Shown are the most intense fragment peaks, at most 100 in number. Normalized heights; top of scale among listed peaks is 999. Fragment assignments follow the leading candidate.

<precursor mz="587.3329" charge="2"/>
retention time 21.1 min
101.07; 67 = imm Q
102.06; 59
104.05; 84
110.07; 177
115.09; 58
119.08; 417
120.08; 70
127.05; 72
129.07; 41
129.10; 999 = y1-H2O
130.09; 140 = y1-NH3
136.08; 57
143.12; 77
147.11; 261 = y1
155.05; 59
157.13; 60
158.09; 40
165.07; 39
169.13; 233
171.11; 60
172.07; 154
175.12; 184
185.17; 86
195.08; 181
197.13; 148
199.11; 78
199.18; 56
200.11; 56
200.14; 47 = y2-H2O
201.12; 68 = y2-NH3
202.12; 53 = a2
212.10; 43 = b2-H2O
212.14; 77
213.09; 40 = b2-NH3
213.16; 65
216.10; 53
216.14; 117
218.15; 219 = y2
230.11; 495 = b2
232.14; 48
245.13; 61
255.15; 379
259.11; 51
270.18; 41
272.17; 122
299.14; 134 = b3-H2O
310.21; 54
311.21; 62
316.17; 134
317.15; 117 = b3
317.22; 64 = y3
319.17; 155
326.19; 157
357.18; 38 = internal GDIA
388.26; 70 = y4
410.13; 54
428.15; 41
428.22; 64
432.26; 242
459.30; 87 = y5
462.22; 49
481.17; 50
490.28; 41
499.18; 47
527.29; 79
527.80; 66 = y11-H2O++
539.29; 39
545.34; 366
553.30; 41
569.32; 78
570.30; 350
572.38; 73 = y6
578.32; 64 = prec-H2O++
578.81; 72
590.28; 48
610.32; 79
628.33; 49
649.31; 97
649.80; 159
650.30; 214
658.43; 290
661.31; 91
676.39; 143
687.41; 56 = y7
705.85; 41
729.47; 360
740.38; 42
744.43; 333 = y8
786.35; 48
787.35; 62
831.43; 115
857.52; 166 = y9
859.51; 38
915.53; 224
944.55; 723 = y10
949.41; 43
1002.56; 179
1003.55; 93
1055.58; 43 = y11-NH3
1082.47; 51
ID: TQSLGDIAAVAK (prob. 99%)
Modifications: none | Chemical formula: C50H88N14O18 | Share of listed intensity explained: 35% | Bonds covered: 10 of 11 | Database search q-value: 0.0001 | Source protein: Protein tex (DEACI_0626, A0A8S0WX42) | Location: 207-218 | Measured neutral mass: 1172.651 Da
Probable second peptide in the scan: GNSGEALLLSGR (2+), giving b2 172.07, y1 175.12, y2 232.14, b3 259.11, y3 319.17, y4 432.26, y5 545.34, y6 658.43, y7 729.47, y9 915.53, y10 1002.56

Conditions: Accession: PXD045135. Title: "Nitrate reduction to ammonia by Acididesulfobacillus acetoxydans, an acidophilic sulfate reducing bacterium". The material is from Acididesulfobacillus acetoxydans. Conditions of this sample: strain: DSM 29876; material: cells; medium: anoxic basal medium with glycerol and yeast extract; time: mid-exponential phase; treatment: sulfate as electron acceptor (20 mM sulfate). Protein cleavage by trypsin. Acquisition: HCD on Orbitrap Exploris 480.